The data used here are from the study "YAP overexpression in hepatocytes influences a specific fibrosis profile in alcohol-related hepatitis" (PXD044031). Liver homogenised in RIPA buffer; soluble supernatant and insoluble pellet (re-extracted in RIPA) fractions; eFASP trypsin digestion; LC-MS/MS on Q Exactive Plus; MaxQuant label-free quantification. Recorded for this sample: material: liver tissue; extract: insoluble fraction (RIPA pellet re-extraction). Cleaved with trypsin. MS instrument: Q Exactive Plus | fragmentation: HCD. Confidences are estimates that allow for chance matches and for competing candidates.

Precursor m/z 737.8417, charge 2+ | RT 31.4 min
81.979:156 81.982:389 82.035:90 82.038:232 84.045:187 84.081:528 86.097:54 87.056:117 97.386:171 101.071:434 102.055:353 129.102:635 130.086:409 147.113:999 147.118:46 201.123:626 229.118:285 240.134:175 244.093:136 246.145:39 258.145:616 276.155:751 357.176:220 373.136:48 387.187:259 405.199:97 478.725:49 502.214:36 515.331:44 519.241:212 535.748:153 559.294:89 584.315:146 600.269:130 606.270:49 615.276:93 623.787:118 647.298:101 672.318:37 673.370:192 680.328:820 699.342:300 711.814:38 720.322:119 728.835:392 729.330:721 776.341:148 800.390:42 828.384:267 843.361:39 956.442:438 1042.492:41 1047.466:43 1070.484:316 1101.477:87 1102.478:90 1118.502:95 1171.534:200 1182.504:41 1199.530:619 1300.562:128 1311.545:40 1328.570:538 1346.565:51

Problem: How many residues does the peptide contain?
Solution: 12 residues long.

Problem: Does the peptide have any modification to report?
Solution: Negative.

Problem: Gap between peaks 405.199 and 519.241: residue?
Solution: Subtraction gives 114.042, which matches the residue mass of asparagine (N) (114.043).

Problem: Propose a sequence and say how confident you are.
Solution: DLQARDEQNEEK (confidence 0.99)

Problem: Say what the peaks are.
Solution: 84.045 immonium E-H2O | 84.081 immonium K-NH3 | 86.097 immonium L/I | 87.056 immonium N | 101.071 immonium Q | 102.055 immonium E | 129.102 y1-H2O | 130.086 y1-NH3 | 147.113 y1 | 201.123 a2 | 229.118 b2 | 244.093 internal NE | 258.145 y2-H2O | 276.155 y2 | 357.176 b3 | 373.136 internal DEQ | 387.187 y3-H2O | 405.199 y3 | 478.725 b8(2+) | 502.214 y4-NH3 | 519.241 y4 | 535.748 b9(2+) | 584.315 b5 | 600.269 b10(2+) | 615.276 y10-NH3(2+) | 623.787 y10(2+) | 647.298 y5 | 680.328 y11(2+) | 699.342 b6 | 728.835 p-H2O(2+) | 729.330 p-NH3(2+) | 776.341 y6 | 800.390 a7 | 828.384 b7 | 956.442 b8 | 1042.492 a9 | 1047.466 y8 | 1070.484 b9 | 1101.477 y9-NH3 | 1102.478 y9-NH3 iso1 | 1118.502 y9 | 1171.534 a10 | 1182.504 b10-NH3 | 1199.530 b10 | 1311.545 b11-NH3 | 1328.570 b11

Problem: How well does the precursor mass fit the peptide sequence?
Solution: Expected m/z 737.8421; deviation -0.5 ppm.

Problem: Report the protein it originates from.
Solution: Myosin-11 (MYH11, P35749), residues 1579 to 1590.